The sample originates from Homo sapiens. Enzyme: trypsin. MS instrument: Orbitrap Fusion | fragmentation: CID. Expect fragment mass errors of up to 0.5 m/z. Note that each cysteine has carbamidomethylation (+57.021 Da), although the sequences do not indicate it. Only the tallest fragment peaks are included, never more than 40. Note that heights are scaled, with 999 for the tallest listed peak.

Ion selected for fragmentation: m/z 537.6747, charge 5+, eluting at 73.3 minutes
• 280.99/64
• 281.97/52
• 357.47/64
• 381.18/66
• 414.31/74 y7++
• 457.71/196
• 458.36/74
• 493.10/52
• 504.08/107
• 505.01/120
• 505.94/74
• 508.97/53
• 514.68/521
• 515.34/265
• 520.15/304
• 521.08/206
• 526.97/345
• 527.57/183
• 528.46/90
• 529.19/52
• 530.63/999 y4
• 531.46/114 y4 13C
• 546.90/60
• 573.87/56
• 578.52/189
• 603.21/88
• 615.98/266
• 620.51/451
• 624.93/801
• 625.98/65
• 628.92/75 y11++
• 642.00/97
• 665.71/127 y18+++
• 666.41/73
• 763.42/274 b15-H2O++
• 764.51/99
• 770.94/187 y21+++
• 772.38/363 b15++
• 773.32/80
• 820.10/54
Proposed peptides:
1. GMSVSDLADK[Label:13C(6)15N(2)]LSTDDLNSLIAHAHR[Label:13C(6)15N(4)]: 0.99
Modifications: a heavy SILAC label on K10 and a heavy SILAC label on R25
Backbone bonds with an ion: 6 of 24
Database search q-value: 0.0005
Organism: Homo sapiens
Neutral mass: 2683.337 Da
Order not fixed by the main ion series: G1-V4, S5-L7, A8-D14, L16-S18, L19-A21, H22-R25